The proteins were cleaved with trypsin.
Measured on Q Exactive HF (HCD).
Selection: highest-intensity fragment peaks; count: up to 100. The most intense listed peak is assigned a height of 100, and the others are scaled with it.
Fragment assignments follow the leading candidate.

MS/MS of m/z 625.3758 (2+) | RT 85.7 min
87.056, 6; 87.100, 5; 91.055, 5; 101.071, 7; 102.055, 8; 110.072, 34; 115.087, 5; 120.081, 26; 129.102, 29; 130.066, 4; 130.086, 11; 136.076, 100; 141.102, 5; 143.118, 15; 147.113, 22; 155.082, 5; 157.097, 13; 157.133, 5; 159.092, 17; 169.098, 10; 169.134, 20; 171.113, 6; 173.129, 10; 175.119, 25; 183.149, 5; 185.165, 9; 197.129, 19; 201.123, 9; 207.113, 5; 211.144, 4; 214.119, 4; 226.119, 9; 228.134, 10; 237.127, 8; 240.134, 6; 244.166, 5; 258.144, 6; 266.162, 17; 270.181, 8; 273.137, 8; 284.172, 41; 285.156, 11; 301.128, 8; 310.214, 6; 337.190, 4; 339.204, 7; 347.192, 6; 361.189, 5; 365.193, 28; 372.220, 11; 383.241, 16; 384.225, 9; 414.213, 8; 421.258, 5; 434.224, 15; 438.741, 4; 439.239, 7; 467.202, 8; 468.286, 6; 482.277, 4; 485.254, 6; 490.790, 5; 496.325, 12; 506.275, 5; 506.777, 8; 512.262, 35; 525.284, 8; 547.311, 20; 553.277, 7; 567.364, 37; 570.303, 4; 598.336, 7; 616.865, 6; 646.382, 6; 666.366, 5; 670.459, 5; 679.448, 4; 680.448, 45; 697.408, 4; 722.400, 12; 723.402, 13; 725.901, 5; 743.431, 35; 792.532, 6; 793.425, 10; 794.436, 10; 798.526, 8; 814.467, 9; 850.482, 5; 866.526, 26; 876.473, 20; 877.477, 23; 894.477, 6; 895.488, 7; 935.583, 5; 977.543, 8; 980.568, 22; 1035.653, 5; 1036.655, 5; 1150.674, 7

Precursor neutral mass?
1248.737 Da, calculated as (m/z − 1.00728) × 2.

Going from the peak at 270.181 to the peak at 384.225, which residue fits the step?
They sit 114.044 apart, and that matches asparagine (N) (residue mass 114.043).

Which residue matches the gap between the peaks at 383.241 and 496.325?
The spacing comes out at 113.084. That corresponds to leucine or isoleucine (L/I), residue mass 113.084.

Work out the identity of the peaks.
y6 680.448
y2 284.172
y5 567.364
imm(H) 110.072
a2 129.102
y7 866.526
y8 980.568
y1 147.113
imm(W) 159.092
y2-18 266.162
y3 383.241
b2 157.097
y4 496.325
y1-17 130.086
internal-GLN 285.156
b4 384.225
b3 270.181
internal-LNW 414.213
y10 1150.674
b5-17 553.277
precursor-17^2 616.865
imm(N) 87.056
internal-NWLA 485.254
b8-17 850.482
internal-ALVH 421.258
b6-17 666.366
y8^2 490.790
b5 570.303
y8-17^2 482.277

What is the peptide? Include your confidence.
VGLNWLALVHK, probability 0.99

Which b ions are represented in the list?
b2, b3, b4 and b5.

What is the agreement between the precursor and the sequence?
Theoretical m/z 625.3744; mass error +2.2 ppm.

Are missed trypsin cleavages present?
Zero.

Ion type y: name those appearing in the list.
y1, y2, y3, y4, y5, y6, y7, y8 and y10.